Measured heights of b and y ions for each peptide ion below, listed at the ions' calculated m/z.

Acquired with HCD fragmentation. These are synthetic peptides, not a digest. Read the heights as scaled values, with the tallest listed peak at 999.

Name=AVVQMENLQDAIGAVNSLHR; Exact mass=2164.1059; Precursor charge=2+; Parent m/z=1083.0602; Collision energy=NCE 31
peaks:
171.113  270 = b2
175.119  264 = y1
270.181  144 = b3
312.178  179 = y2
398.240  181 = b4
425.262  72 = y3
512.294  136 = y4
529.280  141 = b5
626.337  294 = y5
658.323  124 = b6
725.405  214 = y6
754.402  33 = y14++
772.366  96 = b7
796.442  128 = y7
853.464  999 = y8
884.444  50 = y16++
885.450  199 = b8
948.473  277 = y17++
966.548  348 = y9
998.007  88 = y18++
1013.508  44 = b9
1037.585  525 = y10
1128.535  35 = b10
1152.612  538 = y11
1199.573  60 = b11
1280.671  549 = y12
1312.657  30 = b12
1393.755  270 = y13
1507.798  306 = y14
1636.840  250 = y15
1767.881  168 = y16
1895.939  52 = y17

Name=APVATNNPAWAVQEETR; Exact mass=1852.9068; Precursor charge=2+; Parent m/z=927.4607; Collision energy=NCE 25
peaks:
169.097  696 = b2
175.119  305 = y1
268.166  999 = b3
276.167  446 = y2
339.203  766 = b4
405.209  353 = y3
440.250  307 = b5
534.252  289 = y4
554.293  279 = b6
662.310  468 = y5
668.336  586 = b7
761.379  369 = y6
765.389  146 = b8
832.416  780 = y7
836.426  659 = b9
1022.505  318 = b10
1093.542  184 = b11
1186.585  324 = y10

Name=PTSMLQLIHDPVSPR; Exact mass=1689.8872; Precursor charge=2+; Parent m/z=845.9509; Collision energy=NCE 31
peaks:
175.119  304 = y1
199.108  135 = b2
272.172  138 = y2
286.140  136 = b3
359.204  98 = y3
417.180  164 = b4
530.264  144 = b5
555.325  999 = y5
637.864  52 = y11++
658.323  179 = b6
670.352  180 = y6
703.385  87 = y12++
746.901  141 = y13++
771.407  171 = b7
797.424  79 = y14++
807.411  410 = y7
884.491  160 = b8
920.495  272 = y8
1021.550  89 = b9
1033.579  255 = y9
1136.577  241 = b10
1161.637  182 = y10
1274.722  108 = y11

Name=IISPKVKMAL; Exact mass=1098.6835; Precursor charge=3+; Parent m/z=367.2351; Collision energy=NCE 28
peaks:
132.102  202 = y1
203.139  126 = y2
227.175  54 = b2
314.207  33 = b3
334.180  26 = y3
345.223  71 = y6++
393.749  999 = y7++
437.265  754 = y8++
462.274  113 = y4
484.802  140 = b9++
493.807  306 = y9++
561.343  220 = y5
689.438  172 = y6
786.491  356 = y7
873.523  86 = y8

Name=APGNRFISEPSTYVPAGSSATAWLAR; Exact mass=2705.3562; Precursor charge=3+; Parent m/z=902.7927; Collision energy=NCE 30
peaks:
169.097  47 = b2
175.119  17 = y1
226.119  27 = b3
246.156  17 = y2
359.240  18 = y3
486.749  21 = b9++
496.263  8 = b5
535.275  35 = b10++
545.319  25 = y4
578.791  23 = b11++
594.312  345 = y12++
616.357  26 = y5
629.315  78 = b12++
643.331  17 = b6
643.846  35 = y13++
710.846  101 = b13++
717.404  50 = y6
725.378  11 = y14++
756.415  58 = b7
760.381  48 = b14++
788.441  45 = y7
808.907  2 = b15++
843.447  23 = b8
875.473  64 = y8
962.505  49 = y9
972.490  174 = b9
1019.527  146 = y10
1090.564  93 = y11
1156.575  16 = b11
1187.617  999 = y12
1257.622  48 = b12
1286.685  41 = y13
1420.686  50 = b13
1449.749  11 = y14
1519.754  99 = b14

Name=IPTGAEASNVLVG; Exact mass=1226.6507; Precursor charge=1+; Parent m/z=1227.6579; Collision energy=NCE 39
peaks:
211.144  658 = b2
312.192  348 = b3
369.213  493 = b4
440.250  901 = b5
569.293  999 = b6
640.330  508 = b7
727.362  299 = b8
841.405  702 = b9
940.473  352 = b10

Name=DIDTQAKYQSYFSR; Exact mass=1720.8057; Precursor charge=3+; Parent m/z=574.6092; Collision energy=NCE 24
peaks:
175.119  11 = y1
205.113  1 = y3++
229.118  292 = b2
262.151  17 = y2
286.645  10 = y4++
330.161  7 = y5++
344.145  89 = b3
386.695  2 = b7++
394.190  5 = y6++
409.219  66 = y3
445.193  38 = b4
468.227  4 = b8++
475.722  9 = y7++
532.256  7 = b9++
539.769  51 = y8++
572.283  48 = y4
573.251  6 = b5
575.288  178 = y9++
639.317  97 = y10++
644.289  16 = b6
659.315  117 = y5
689.841  247 = y11++
730.838  7 = b12++
747.355  999 = y12++
772.384  7 = b7
787.373  31 = y6
803.897  2 = y13++
935.447  10 = b8
950.437  47 = y7
1063.505  4 = b9
1078.532  11 = y8
1149.569  11 = y9
1277.627  1 = y10

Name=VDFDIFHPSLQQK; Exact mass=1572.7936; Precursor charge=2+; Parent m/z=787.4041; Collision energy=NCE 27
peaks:
147.113  77 = y1
215.103  103 = b2
275.171  100 = y2
362.171  41 = b3
403.230  43 = y3
419.233  29 = y7++
477.198  314 = b4
492.767  34 = y8++
516.314  100 = y4
549.309  100 = y9++
590.282  171 = b5
603.346  69 = y5
606.822  88 = y10++
650.322  10 = b11++
680.356  584 = y11++
700.399  999 = y6
714.351  18 = b12++
737.350  117 = b6
737.870  158 = y12++
837.458  368 = y7
874.409  356 = b7
971.462  15 = b8
984.526  439 = y8
1058.494  32 = b9
1097.610  88 = y9
1171.578  50 = b10
1212.637  79 = y10
1299.637  117 = b11
1359.706  32 = y11
1427.695  62 = b12

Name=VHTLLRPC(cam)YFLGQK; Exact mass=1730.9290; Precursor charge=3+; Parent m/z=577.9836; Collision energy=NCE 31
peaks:
147.113  197 = y1
237.135  679 = b2
275.171  27 = y2
332.193  104 = y3
338.182  63 = b3
360.729  10 = b6++
445.277  37 = y4
489.271  10 = b8++
506.750  22 = y8++
570.803  29 = b9++
584.800  18 = y9++
592.345  26 = y5
641.342  60 = y10++
644.337  33 = b10++
697.884  193 = y11++
700.879  10 = b11++
729.390  28 = b12++
748.408  999 = y12++
793.419  11 = b13++
816.938  43 = y13++
1012.492  36 = y8
1140.598  8 = b9
1457.772  9 = b12